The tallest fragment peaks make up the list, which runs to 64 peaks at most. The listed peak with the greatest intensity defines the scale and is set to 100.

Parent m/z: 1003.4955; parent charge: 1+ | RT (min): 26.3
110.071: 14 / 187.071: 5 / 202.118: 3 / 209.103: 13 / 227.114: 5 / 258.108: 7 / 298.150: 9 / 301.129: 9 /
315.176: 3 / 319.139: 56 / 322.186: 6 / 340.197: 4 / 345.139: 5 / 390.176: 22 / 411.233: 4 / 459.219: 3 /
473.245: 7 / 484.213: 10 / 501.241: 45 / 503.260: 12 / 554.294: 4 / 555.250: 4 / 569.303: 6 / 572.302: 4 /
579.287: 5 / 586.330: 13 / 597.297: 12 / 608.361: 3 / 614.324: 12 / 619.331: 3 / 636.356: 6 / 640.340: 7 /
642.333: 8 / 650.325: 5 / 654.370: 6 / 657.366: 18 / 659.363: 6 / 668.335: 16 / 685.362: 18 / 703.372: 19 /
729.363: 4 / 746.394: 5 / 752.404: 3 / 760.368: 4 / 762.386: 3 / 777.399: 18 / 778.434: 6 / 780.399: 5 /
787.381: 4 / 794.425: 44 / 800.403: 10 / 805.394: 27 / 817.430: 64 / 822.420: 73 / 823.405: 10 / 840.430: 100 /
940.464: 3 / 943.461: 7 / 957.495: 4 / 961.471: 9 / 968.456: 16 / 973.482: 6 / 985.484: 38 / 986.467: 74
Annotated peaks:
319.139,y2+ +HY
390.176,y3+ +A
503.260,y4+ +L
659.363,y5+ +R
746.394,y6+ +S
817.430,y7+ +A
187.071,b2+ +GE
258.108,b3+ +A
345.139,b4+ +S
501.241,b5+ +R
614.324,b6+ +L
685.362,b7+ +A
822.420,b8+ +H
301.129,y2-H2O+
642.333,y5-NH3+
729.363,y6-NH3+
800.403,y7-NH3+
484.213,b5-NH3+
597.297,b6-NH3+
668.335,b7-NH3+
805.394,b8-NH3+
473.245,a5+
586.330,a6+
657.366,a7+
794.425,a8+
985.484,precursor-H2O+
986.467,precursor-NH3+
209.103,internal AH
315.176,internal ASR
322.186,internal LAH
110.071,Imm-H
Top candidate: GEASRLAHY (0.99)
Chemical formula: C43H66N14O14; Matched intensity: 69%; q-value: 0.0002; Precursor neutral mass: 1002.488 Da; Residues whose order the peaks leave open: G1-E2

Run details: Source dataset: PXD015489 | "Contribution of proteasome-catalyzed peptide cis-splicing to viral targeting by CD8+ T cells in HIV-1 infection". The origin of the sample is Homo sapiens. Sample conditions: strain: C8166; material: T cell line cells; treatment: HIV-1 IIIB infection; extract: HLA class I-bound peptides (W6/32 immunoprecipitation). These peptides were analyzed without prior protease digestion. What were the spectra measured on? Orbitrap Fusion Lumos.